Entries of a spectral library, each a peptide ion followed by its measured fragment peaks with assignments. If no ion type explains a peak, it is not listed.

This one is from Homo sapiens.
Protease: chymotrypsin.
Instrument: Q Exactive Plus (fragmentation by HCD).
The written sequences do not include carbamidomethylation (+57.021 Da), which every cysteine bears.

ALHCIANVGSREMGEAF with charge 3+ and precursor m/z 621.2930
110.071 25 imm(H)
120.081 100 imm(F)
166.086 90 y1
237.123 21 y2
298.096 6 int. HC
304.175 7 b3-H2O
322.187 24 b3
482.216 13 b4
595.301 9 b5
654.824 8 b12 2+
666.339 9 b6
720.340 5 b13 2+
748.859 8 b14 2+
780.380 11 b7
813.377 29 b15 2+
848.897 10 b16 2+
879.447 6 b8
983.427 10 y9
Match confidence: 0.99